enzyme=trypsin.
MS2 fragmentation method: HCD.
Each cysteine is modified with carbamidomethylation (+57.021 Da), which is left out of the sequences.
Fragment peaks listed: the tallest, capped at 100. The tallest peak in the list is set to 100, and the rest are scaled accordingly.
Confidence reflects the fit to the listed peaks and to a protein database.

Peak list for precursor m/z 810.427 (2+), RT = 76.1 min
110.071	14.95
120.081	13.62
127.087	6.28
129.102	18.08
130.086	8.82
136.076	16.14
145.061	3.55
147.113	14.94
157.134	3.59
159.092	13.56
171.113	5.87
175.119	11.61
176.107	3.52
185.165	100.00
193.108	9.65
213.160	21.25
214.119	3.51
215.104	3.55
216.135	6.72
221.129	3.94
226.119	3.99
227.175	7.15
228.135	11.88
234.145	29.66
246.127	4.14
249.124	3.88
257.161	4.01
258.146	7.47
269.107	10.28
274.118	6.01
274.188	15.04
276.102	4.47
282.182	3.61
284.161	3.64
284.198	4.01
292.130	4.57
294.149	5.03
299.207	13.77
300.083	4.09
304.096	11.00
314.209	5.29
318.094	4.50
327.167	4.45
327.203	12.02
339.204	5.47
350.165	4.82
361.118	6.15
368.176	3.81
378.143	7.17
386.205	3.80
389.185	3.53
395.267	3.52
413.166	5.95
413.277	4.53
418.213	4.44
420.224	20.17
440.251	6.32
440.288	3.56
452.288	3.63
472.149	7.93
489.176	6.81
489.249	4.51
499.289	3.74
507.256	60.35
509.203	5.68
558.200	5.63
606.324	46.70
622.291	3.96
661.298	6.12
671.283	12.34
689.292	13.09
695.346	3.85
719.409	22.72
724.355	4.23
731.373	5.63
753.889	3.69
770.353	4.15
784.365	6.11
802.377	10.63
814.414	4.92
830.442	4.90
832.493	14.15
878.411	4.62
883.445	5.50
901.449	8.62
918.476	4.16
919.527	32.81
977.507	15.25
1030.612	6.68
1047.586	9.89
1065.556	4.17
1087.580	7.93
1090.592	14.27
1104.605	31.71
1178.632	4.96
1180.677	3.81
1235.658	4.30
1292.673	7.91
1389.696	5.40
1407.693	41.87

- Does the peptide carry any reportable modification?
  Yes, the peptide bears deamidation on N3.

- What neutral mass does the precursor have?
  1618.839 Da, where the mass equals 2 times (m/z − 1.00728).

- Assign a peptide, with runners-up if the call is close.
  LVN[Deamidated]GMGQSLIVSWSK (prob. 99%)

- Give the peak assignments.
  y1+ 147.11 | y2+ 234.15 | y3+ 420.22 | y4+ 507.26 | y5+ 606.32 | y6+ 719.41 | y7+ 832.49 | y8+ 919.53 | y9+ 1047.59 | y10+ 1104.61 | y12+ 1292.67 | y13+ 1407.69 | y14++ 753.89 | b2+ 213.16 | b9+ 901.45 | y1-H2O+ 129.10 | y1-NH3+ 130.09 | y2-H2O+ 216.14 | y4-H2O+ 489.25 | y10-NH3+ 1087.58 | y13-H2O+ 1389.70 | y13-H2O++ 695.35 | b8-H2O+ 770.35 | a2+ 185.17 | int(VN[Deamidated]) 215.10 | int(LI) 227.18 | int(SW) 274.12 | int(N[Deamidated]GM) 304.10 | int(SLI) 314.21 | int(N[Deamidated]GMG) 361.12 | int(GQSL) 386.21 | int(SLIV) 413.28 | imm(W) 159.09